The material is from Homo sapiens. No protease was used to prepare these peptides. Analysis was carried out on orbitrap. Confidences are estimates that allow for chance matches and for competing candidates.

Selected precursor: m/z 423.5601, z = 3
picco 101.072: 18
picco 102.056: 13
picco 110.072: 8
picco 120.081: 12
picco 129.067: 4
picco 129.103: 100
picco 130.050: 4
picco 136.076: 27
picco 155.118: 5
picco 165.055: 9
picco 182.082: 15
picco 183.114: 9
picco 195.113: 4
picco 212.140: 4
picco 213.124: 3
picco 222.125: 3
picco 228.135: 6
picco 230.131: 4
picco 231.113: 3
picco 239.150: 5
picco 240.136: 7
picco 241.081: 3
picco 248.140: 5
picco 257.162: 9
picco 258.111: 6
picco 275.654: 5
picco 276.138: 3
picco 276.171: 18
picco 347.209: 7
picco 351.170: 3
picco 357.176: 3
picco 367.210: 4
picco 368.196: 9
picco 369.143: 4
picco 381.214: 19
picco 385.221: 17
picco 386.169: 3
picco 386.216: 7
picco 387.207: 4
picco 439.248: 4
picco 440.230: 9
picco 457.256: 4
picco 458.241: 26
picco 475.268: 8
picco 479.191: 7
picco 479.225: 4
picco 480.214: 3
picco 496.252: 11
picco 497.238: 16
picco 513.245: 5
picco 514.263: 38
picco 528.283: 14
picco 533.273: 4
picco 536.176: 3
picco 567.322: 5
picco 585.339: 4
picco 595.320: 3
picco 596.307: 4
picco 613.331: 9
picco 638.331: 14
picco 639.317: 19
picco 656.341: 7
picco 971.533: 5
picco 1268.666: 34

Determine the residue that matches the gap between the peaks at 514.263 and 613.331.
gap=99.068; residue=valine (V); residue mass=99.068

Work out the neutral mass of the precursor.
The expression (m/z − 1.00728) × 3 evaluates to 1267.658 Da.

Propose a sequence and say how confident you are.
  KQQEVQFKAY | very high

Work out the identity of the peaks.
Imm-Q: 101.072
Imm-E: 102.056
Imm-F: 120.081
Imm-Y: 136.076
y1: 182.082
b2-H2O: 239.150
b2-NH3: 240.136
b2: 257.162
FKA internal: 347.209
QEV internal: 357.176
b3-H2O: 367.210
b3-NH3: 368.196
y3: 381.214
b3: 385.221
QQE internal: 386.169
QFKA internal: 475.268
b4-H2O: 496.252
b4-NH3: 497.238
b4: 514.263
y4: 528.283
a5: 585.339
b5-H2O: 595.320
b5-NH3: 596.307
b5: 613.331
y5-NH3: 639.317
y5: 656.341
precursor: 1268.666

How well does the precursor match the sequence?
The error is +1.9 ppm relative to the theoretical m/z of 423.5593.

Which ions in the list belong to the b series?
b2, b3, b4 and b5.

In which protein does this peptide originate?
Calcium-binding and coiled-coil domain-containing protein 2 (CALCOCO2, Q13137), residues 87 to 96.

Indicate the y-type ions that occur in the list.
y1, y3, y4 and y5.